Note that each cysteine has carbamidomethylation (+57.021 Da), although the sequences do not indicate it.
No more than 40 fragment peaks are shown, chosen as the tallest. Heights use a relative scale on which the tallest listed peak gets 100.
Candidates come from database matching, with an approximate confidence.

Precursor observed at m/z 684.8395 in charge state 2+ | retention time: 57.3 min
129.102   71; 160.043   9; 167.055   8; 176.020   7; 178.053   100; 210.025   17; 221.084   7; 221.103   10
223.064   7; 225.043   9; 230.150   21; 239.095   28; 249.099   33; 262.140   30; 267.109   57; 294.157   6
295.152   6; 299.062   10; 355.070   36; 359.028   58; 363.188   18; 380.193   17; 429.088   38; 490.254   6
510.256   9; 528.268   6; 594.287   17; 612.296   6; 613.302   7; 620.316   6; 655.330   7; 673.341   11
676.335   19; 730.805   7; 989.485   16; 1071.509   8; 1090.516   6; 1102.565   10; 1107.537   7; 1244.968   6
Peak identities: y2 +KD 262.140; y3 +T 363.188; y4 +F 510.256; y8 989.485; y9 +I 1102.565; y10 2+ +H 620.316; b2 +EH 267.109; b3 +I 380.193; b6 +GHV 673.341; b9 +WFT 1107.537; b2-H2O 249.099; b6-H2O 655.330; internal GHV 294.157
Plausible peptides:
  EHIGHVWFTKD, near certain
Molecular formula: C64H89N17O17
Calculated mass: 1367.6622 Da
Error: +1.6 ppm
Measured neutral mass: 1367.664 Da
Peptide ends: one end was not made by the enzyme
Order taken from the database: G4-V6, K10-D11

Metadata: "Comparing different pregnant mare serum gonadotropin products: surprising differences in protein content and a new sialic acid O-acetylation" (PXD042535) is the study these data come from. This sample is of Equus caballus origin. The study compares the protein composition and the site-specific N-glycosylation of four commercial pregnant mare serum gonadotropin (equine chorionic gonadotropin) products by proteomics. Each product is one run, analysed for protein identification and glycopeptides. Sample conditions: material: pregnant mare serum gonadotropin product; product: company D. The digestion used trypsin. Acquisition was done on Q Exactive.